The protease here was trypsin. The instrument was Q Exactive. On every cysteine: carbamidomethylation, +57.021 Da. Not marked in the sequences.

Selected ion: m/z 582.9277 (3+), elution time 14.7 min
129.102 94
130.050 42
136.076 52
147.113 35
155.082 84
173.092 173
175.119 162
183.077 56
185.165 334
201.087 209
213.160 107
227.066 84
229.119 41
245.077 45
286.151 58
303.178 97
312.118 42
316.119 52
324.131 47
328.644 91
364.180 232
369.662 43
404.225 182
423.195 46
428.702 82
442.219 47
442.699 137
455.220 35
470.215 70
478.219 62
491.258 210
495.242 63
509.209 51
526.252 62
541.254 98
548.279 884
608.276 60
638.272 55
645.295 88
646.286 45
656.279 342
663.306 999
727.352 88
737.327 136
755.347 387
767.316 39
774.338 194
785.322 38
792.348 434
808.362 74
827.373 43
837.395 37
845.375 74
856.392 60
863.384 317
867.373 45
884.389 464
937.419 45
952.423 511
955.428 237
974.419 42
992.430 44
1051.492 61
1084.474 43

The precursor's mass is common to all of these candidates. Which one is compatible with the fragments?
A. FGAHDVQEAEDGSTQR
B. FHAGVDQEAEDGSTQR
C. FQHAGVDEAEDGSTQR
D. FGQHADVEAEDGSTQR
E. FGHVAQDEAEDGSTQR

Selected: D, FGQHADVEAEDGSTQR. Ion types: b and y; matched: 15 for A, 15 for B, 16 for C, 19 for D and 15 for E.

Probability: 0.99
Fragment matches: 173.092 (EA-CO internal); 175.119 (y1); 183.077 (EA-H2O internal); 201.087 (EA internal); 227.066 (ED-H2O internal); 229.119 (VE internal); 245.077 (ED internal); 286.151 (y2-NH3); 303.178 (y2); 316.119 (AED internal); 324.131 (HAD internal); 328.644 (b6++); 369.662 (b7-NH3++); 404.225 (y3); 423.195 (y8-H2O++); 442.219 (a4); 442.699 (b8++); 470.215 (b4); 478.219 (b9++); 491.258 (y4); 541.254 (b5); 548.279 (y5); 638.272 (b6-H2O); 645.295 (y6-H2O); 656.279 (b6); 663.306 (y6); 727.352 (a7); 755.347 (b7); 774.338 (y7-H2O); 792.348 (y7); 845.375 (y8-H2O); 856.392 (a8); 863.384 (y8); 884.389 (b8); 937.419 (b9-H2O); 955.428 (b9); 974.419 (y9-H2O); 992.430 (y9); 1084.474 (b10)